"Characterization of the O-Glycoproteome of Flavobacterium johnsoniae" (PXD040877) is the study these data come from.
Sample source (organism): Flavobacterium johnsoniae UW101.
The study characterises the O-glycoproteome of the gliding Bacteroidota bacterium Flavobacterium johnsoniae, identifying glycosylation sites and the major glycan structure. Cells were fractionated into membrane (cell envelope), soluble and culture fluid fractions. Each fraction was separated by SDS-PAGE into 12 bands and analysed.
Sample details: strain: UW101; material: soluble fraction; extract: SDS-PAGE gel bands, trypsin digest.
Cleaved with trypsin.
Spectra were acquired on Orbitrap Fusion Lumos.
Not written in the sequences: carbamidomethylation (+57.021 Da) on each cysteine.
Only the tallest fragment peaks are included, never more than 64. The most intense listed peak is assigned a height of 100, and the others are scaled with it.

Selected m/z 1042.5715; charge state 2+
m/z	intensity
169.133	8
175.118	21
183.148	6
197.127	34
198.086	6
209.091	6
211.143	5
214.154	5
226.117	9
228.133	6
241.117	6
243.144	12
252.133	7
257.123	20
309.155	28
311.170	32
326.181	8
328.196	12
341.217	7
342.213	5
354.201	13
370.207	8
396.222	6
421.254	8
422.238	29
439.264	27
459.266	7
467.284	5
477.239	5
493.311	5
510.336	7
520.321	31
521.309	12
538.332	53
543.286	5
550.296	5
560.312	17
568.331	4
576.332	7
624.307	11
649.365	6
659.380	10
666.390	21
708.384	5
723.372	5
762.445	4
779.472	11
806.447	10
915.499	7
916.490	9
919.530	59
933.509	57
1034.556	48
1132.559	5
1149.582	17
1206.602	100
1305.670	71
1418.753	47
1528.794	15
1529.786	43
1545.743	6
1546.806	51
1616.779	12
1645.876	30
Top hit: (+26)-IGNKVQLVGDDLFVTNVAR
Confidence: 90%
Mods: an acetaldehyde adduct on the N-terminus | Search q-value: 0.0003 | Protein: Enolase (eno, A5FN12) | Protein positions: 307-325 | Species: Flavobacterium johnsoniae | Observed mass: 2083.128 Da | Order taken from the database: I1-G2, N16-A18
Identified fragments: 169.133 = a2 | 175.118 = y1 | 197.127 = b2 | 228.133 = internal VQ | 243.144 = internal NK | 311.170 = b3 | 328.196 = y3-NH3 | 341.217 = internal VQL | 342.213 = internal NKV | 421.254 = b4-H2O | 422.238 = b4-NH3 | 439.264 = b4 | 459.266 = y4 | 510.336 = a5 | 520.321 = b5-H2O | 521.309 = b5-NH3 | 538.332 = b5 | 543.286 = y5-NH3 | 560.312 = y5 | 649.365 = b6-NH3 | 659.380 = y6 | 666.390 = b6 | 762.445 = b7-NH3 | 779.472 = b7 | 806.447 = y7 | 919.530 = y8 | 1034.556 = y9 | 1132.559 = y10-NH3 | 1149.582 = y10 | 1206.602 = y11 | 1305.670 = y12 | 1418.753 = y13 | 1528.794 = y14-H2O | 1529.786 = y14-NH3 | 1546.806 = y14 | 1645.876 = y15